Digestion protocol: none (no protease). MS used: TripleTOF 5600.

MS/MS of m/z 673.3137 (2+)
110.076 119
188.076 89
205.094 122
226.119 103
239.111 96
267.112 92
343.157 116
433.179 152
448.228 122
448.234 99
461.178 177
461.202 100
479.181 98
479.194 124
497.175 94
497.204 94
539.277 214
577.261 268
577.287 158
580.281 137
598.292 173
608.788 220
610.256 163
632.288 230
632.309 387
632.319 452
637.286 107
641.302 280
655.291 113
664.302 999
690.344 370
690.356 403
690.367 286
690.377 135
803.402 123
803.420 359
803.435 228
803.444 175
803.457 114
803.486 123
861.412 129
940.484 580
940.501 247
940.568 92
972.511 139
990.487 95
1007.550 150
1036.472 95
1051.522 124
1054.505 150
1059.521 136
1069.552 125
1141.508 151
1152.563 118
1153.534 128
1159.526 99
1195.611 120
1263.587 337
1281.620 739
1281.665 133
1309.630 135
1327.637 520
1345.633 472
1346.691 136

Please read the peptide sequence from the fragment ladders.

Charge 2+ and m/z 673.3137 put the neutral mass of the precursor at 1344.613 Da.

Reading from the C-terminal end, the y series starts at water plus a proton (19.018):
y1 205.094: +186.076 = W
y3 448.228: +243.134 = a gap that may be D + K, or R + S (this step gives no order)
y4 577.261: +129.033 = E
y5 690.356: +113.095 = L/I
y6 803.444: +113.088 = L/I
y7 940.501: +137.057 = H
y8 1069.552: +129.051 = E
Subtracting the last y ion from MH+: 276.07 = a gap that may be E + M(+15.99) (this step gives no order)

Together the steps give <276.07>EHLLE<243.134>W, with each open stretch written as its mass. Each L may be isoleucine.

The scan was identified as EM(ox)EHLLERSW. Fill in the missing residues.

276.07 Da is EM(ox), whose residues add up to 276.078.
243.134 Da is RS, whose residues add up to 243.133.
Calculated mass 1344.613 Da; observed 1344.613 Da.

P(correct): 0.99
Peak labels: 664.302 is p-H2O++, 1345.633 is p+, 690.356 is y5+, 577.261 is y4+, 940.501 is y7+, 608.788 is y9++, 803.444 is y6+, 1141.508 is b9+, 1054.505 is b8+, 1069.552 is y8+, 1051.522 is y8-H2O+, 205.094 is y1+, 448.228 is y3+, 1152.563 is y9-CH4SO+, 479.181 is b4-CH4SO+, 1036.472 is b8-H2O+, 990.487 is b8-CH4SO+